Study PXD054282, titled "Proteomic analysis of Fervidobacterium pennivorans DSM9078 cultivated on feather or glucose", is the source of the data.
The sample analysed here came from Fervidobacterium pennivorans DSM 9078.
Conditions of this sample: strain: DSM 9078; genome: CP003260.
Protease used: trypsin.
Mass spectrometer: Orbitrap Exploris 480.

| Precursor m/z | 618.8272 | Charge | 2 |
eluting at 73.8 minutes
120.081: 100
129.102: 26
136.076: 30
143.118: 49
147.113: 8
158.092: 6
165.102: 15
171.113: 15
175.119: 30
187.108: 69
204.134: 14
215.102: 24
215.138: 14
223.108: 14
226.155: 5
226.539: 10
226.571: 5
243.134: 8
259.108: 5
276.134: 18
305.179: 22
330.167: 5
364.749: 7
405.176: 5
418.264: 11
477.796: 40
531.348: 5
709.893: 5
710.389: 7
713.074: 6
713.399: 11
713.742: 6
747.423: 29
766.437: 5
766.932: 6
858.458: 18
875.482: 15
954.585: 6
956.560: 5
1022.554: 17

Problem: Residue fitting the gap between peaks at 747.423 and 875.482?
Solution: The residue mass of glutamine (Q) is 128.059, which matches the gap of 128.059.

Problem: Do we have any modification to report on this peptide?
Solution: No reportable modification.

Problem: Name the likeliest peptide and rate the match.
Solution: {"DVFQESLLTGK": "99%"}

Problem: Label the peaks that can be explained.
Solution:
immonium F	120.081
y1-18	129.102
y1	147.113
a2	187.108
y2	204.134
b2	215.102
internal LT	215.138
internal FQ	276.134
y3	305.179
internal ESL	330.167
internal FQE	405.176
y4	418.264
y5	531.348
y7	747.423
y8-17	858.458
y8	875.482
y9	1022.554